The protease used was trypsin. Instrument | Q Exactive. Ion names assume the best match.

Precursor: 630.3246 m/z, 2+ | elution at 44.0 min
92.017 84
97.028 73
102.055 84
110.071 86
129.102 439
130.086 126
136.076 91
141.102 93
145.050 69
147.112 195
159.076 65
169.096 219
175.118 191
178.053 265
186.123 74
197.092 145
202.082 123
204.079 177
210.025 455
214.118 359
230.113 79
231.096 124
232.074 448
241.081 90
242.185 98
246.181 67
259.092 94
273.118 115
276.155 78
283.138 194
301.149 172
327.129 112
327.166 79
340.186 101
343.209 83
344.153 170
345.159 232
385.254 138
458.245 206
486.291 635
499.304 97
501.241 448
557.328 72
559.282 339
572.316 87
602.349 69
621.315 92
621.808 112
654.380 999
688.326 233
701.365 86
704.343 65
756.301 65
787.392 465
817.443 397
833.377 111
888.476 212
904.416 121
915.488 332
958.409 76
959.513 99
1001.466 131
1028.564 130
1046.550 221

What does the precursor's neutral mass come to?
The expression (m/z − 1.00728) × 2 evaluates to 1258.635 Da.

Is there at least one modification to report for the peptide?
Yes, the peptide is modified: carbamidomethylation on C1.

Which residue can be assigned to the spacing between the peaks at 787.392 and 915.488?
The gap equals 128.096 and corresponds to lysine (K), which has a residue mass of 128.095.

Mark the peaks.
y1 = 175.118 | y5 = 559.282 | y6 = 688.326 | y7 = 787.392 | y8 = 915.488 | y8²⁺ = 458.245 | y9 = 1028.564 | b2 = 232.074 | b3 = 345.159 | b5 = 572.316 | b6 = 701.365 | a2 = 204.079 | p-H2O²⁺ = 621.315 | p-NH3²⁺ = 621.808 | immonium E = 102.055

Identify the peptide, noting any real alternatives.
C(+57.02)AIKVEPSAER
Reliability: confident

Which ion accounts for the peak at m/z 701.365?
The signal at m/z 701.365 is annotated b6: the first 6 residues (CAIKVE), charge 1+.